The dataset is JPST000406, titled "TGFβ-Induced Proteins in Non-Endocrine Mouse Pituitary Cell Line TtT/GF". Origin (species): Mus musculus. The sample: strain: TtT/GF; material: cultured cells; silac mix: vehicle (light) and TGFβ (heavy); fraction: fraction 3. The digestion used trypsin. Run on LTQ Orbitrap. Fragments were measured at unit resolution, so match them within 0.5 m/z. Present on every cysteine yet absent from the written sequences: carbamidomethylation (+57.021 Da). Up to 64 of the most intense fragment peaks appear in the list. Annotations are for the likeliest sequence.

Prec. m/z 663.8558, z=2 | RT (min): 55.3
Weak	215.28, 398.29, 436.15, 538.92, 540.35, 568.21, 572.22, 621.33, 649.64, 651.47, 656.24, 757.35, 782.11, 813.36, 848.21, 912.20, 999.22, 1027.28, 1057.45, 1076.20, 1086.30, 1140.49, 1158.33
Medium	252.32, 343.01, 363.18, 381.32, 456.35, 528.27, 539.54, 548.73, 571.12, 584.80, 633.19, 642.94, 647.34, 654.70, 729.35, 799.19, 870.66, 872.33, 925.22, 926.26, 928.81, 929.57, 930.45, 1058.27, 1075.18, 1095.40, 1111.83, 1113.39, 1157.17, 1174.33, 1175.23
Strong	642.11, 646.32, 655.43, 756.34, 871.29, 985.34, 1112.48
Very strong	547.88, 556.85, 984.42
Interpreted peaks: 381.32: y3, 528.27: y4, 642.11: y5, 756.34: y6, 871.29: y7, 436.15: y7++, 984.42: y8, 1112.48: y9, 556.85: y9++, 343.01: b3, 456.35: b4, 571.12: b5, 799.19: b7, 1174.33: b10, 363.18: y3-H2O, 1095.40: y9-NH3, 547.88: y9-H2O++, 1057.45: b9-H2O, 654.70: p-H2O++, 572.22: b5 isotope, 757.35: y6 isotope, 872.33: y7 isotope, 985.34: y8 isotope, 1113.39: y9 isotope, 1175.23: b10 isotope
Peptide candidates:
* TLQLDNNFEVK(+6), probability 99%
Modifications: a heavy SILAC label on K11
Monoisotopic mass: 1325.6923 Da
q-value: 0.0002
From protein: Pre-mRNA-processing factor 19 (Prpf19, Q99KP6)
Location: 429-439